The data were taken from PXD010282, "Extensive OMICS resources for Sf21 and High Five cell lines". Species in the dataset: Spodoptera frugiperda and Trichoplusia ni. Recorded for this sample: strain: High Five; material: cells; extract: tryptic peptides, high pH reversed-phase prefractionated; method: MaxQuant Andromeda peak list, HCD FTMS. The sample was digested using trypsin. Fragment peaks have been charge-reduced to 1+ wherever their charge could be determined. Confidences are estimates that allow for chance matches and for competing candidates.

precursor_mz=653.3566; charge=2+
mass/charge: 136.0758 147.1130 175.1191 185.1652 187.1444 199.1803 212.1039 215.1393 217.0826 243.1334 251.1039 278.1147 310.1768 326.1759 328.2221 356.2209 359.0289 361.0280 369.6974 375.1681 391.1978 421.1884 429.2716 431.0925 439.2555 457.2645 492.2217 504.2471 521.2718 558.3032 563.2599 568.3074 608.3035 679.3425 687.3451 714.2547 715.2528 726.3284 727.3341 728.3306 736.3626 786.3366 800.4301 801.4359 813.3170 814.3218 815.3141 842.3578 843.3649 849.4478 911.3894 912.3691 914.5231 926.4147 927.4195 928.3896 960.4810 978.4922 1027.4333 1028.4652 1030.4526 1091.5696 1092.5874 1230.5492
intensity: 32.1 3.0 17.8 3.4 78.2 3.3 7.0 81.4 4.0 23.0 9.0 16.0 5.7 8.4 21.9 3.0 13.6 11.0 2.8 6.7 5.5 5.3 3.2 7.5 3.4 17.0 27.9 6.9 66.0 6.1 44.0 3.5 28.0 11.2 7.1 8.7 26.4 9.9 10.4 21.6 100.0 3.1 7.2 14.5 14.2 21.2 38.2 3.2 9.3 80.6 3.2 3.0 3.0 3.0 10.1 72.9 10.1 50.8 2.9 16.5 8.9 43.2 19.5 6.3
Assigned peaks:
- 147.1130: y(1) +K
- 310.1768: y(2) +Y
- 521.2718: y(4) +PN
- 608.3035: y(5) +S
- 679.3425: y(6) +A
- 736.3626: y(7) +G
- 849.4478: y(8) +L
- 978.4922: y(9) +E
- 1091.5696: y(10) +L
- 215.1393: b(2) +TL
- 328.2221: b(3) +L
- 457.2645: b(4) +E
- 504.2471: y(4)-NH3
- 960.4810: y(9)-H2O
- 439.2555: b(4)-H2O
- 187.1444: a(2)
- 429.2716: a(4)
- 212.1039: PN internal
- 243.1334: LE internal
- 278.1147: NY internal
- 356.2209: LLE internal
- 375.1681: PNY internal
- 136.0758: imm(Y)
Top candidate: TLLELGASPNYK - confident
PTMs: none; Formula: C59H96N14O19; Calculated monoisotopic mass: 1304.6976 Da; Intensity explained: 57%; Neutral mass: 1304.699 Da; Residues the ladder does not order: T1-L2, P9-N10